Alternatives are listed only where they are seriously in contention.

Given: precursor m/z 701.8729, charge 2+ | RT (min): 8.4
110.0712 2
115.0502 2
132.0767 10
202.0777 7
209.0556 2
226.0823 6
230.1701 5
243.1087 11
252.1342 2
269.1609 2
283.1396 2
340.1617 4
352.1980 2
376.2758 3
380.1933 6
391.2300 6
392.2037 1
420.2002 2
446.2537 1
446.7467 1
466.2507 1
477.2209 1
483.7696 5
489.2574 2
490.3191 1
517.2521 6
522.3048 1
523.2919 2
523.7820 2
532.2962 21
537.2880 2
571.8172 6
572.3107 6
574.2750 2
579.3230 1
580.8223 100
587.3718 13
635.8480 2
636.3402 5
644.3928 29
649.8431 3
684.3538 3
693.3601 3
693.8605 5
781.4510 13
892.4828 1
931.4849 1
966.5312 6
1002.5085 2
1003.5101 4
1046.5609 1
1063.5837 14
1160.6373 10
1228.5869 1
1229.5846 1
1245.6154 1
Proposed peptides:
1) NQPPGQHGPNK[TMT6plex] (prob. 0.99)
PTMs: a TMT 6/10/11-plex tag on K11; Formula: C57[13C]4H96N19[15N]O18; Mass error: -0.3 ppm; Bond coverage: 8 of 10
Matched peaks: 376.28 -> y1+; 490.32 -> y2+; 587.37 -> y3+; 644.39 -> y4+; 781.45 -> y5+; 391.23 -> y5++; 966.53 -> y7+; 483.77 -> y7++; 1063.58 -> y8+; 532.30 -> y8++; 1160.64 -> y9+; 580.82 -> y9++; 243.11 -> b2+; 340.16 -> b3+; 892.48 -> y6-NH3+; 446.75 -> y6-NH3++; 1046.56 -> y8-NH3+; 523.78 -> y8-NH3++; 572.31 -> y9-NH3++; 636.34 -> y10-NH3++; 226.08 -> b2-NH3+; 693.36 -> p-NH3++; 252.13 -> int PPG; 283.14 -> int PGQ; 380.19 -> int QPPG; 420.20 -> int PGQH; 477.22 -> int PGQHG; 517.25 -> int PPGQH; 574.28 -> int PPGQHG; 110.07 -> immonium H; 230.17 -> whole tag

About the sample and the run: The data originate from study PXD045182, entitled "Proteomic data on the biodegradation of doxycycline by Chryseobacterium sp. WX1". Sample: Chryseobacterium sp. P567. Sample conditions: strain: WX1; material: cells; time: 24 h; medium: doxycycline degradation medium. The digest was prepared with trypsin. Acquired on Orbitrap Exploris 480 with HCD.